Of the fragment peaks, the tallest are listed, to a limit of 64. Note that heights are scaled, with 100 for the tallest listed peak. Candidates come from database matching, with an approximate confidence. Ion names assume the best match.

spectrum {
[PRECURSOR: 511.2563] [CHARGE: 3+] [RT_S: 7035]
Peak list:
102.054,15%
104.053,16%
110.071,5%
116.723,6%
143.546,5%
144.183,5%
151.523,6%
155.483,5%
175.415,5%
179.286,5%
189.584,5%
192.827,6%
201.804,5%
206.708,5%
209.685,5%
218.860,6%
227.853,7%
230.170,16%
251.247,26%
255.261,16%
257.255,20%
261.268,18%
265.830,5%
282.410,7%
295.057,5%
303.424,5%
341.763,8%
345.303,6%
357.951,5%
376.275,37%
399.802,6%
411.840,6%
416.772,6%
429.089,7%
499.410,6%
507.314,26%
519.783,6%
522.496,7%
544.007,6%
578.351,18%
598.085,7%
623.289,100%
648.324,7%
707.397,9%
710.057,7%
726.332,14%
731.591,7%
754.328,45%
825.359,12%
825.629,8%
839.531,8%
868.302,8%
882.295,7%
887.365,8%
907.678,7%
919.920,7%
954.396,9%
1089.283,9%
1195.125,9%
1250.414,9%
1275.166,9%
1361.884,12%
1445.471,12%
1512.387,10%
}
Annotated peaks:
mz,ion
102.054,imm(E)
104.053,imm(M)
230.170,cleaved tag
376.275,y(1)
507.314,y(2)
578.351,y(3)
623.289,b(3)
707.397,y(4)
726.332,a(4)
754.328,b(4)
825.359,b(5)
954.396,b(6)
First choice: [TMT6plex]-YDDMAEAMK[TMT6plex]
Assignment confidence: 0.99
Modifications: a TMT 6/10/11-plex tag on the N-terminus and a TMT 6/10/11-plex tag on K9
Chemical formula: C60[13C]8H108N12[15N]2O21S2
Error: +0.4 ppm
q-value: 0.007

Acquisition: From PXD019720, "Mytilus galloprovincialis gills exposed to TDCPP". Sampled organism(s): Mytilus galloprovincialis. Sample details: run type: fraction series; material: gills; mixed conditions: control, solvent control (acetone) and TDCPP 10 µg/L at 7 and 28 days; extract: high pH reversed-phase peptide fraction; fraction: fraction 3. Digestion enzyme: trypsin. Instrument = LTQ Orbitrap Elite.